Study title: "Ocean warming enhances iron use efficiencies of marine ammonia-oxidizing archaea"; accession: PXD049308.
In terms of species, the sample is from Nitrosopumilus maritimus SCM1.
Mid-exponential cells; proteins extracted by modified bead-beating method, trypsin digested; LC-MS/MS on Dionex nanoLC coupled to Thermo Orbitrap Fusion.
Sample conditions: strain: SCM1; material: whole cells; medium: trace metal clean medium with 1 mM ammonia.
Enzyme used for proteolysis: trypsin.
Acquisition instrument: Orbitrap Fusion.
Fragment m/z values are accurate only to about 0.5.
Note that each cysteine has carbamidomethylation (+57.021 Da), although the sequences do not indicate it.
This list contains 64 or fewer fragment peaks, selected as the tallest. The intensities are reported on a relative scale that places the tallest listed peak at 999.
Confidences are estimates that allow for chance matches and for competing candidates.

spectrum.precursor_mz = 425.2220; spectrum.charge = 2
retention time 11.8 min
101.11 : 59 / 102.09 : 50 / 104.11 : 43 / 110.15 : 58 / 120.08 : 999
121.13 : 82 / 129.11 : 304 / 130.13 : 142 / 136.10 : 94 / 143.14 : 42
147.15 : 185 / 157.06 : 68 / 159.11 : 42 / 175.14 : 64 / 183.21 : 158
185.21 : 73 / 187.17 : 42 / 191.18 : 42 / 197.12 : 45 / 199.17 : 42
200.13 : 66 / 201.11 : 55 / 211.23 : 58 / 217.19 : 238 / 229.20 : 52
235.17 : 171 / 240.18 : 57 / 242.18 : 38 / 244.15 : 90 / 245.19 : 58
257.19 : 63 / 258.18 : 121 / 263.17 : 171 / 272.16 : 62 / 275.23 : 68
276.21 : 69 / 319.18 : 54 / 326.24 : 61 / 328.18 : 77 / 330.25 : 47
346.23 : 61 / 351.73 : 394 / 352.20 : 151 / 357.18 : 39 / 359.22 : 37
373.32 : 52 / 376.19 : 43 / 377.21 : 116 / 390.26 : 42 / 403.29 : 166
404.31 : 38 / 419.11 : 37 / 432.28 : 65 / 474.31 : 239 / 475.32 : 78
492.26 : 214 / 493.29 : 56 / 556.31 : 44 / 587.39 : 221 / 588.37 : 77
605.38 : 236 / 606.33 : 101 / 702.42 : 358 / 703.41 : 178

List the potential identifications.
1. FPIDTEK | almost certain, 99%

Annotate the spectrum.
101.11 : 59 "?" / 102.09 : 50 "?" / 104.11 : 43 "?" / 110.15 : 58 "?" / 120.08 : 999 "?"
121.13 : 82 "?" / 129.11 : 304 "y1-H2O+" / 130.13 : 142 "?" / 136.10 : 94 "?" / 143.14 : 42 "?"
147.15 : 185 "y1+" / 157.06 : 68 "?" / 159.11 : 42 "?" / 175.14 : 64 "?" / 183.21 : 158 "?"
185.21 : 73 "?" / 187.17 : 42 "?" / 191.18 : 42 "?" / 197.12 : 45 "?" / 199.17 : 42 "?"
200.13 : 66 "?" / 201.11 : 55 "?" / 211.23 : 58 "?" / 217.19 : 238 "a2+" / 229.20 : 52 "?"
235.17 : 171 "?" / 240.18 : 57 "?" / 242.18 : 38 "?" / 244.15 : 90 "?" / 245.19 : 58 "b2+"
257.19 : 63 "?" / 258.18 : 121 "y2-H2O+" / 263.17 : 171 "?" / 272.16 : 62 "?" / 275.23 : 68 "?"
276.21 : 69 "y2+" / 319.18 : 54 "?" / 326.24 : 61 "?" / 328.18 : 77 "?" / 330.25 : 47 "a3+"
346.23 : 61 "?" / 351.73 : 394 "y6++" / 352.20 : 151 "?" / 357.18 : 39 "?" / 359.22 : 37 "y3-H2O+"
373.32 : 52 "?" / 376.19 : 43 "?" / 377.21 : 116 "y3+" / 390.26 : 42 "?" / 403.29 : 166 "?"
404.31 : 38 "?" / 419.11 : 37 "?" / 432.28 : 65 "?" / 474.31 : 239 "y4-H2O+" / 475.32 : 78 "?"
492.26 : 214 "y4+" / 493.29 : 56 "y4+ M+1" / 556.31 : 44 "b5-H2O+" / 587.39 : 221 "y5-H2O+" / 588.37 : 77 "?"
605.38 : 236 "y5+" / 606.33 : 101 "y5+ M+1" / 702.42 : 358 "y6+" / 703.41 : 178 "b6+"